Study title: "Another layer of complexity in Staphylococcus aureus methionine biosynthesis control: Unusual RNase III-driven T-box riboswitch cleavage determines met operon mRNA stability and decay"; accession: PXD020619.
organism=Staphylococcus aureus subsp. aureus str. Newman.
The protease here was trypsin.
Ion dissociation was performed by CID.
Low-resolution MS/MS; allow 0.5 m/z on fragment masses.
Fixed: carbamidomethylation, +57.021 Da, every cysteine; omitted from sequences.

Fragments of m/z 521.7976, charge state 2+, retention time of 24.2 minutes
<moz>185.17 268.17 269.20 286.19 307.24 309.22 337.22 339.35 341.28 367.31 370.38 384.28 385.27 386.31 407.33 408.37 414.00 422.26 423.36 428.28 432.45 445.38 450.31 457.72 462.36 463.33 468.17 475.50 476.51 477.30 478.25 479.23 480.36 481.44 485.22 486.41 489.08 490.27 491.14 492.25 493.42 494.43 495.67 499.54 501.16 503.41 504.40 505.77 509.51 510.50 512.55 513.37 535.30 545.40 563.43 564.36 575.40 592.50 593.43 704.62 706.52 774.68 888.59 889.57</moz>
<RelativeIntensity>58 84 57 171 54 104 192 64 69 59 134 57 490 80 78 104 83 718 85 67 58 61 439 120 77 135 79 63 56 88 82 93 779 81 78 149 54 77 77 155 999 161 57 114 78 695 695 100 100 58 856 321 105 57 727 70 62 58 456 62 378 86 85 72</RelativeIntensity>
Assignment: AGAHIIPNNK(+8)
Certainty: high, 99%
Mods: a heavy SILAC label on K10 | Molecular formula: C39[13C]6H75N13[15N]2O13 | Theoretical neutral mass: 1041.5811 Da | Backbone bonds with an ion: 7 of 9 | Protein match: Ribonuclease J 2 (rnj2, Q99UJ7) | Order not shown by the fragments: G2-A3, P7-N8
Peak identities: y2 = 269.20, a4 = 309.22, b4 = 337.22, y7++ = 422.26, b5-H2O = 432.45, b5 = 450.31, y4-H2O = 462.36, y4-NH3 = 463.33, y4 = 480.36, y4 13C = 481.44, y9++ = 486.41, p-H2O++ = 512.55, b6-H2O = 545.40, b6 = 563.43, b6 13C = 564.36, y5-H2O = 575.40, y5 = 593.43, y6 = 706.52, b9 = 888.59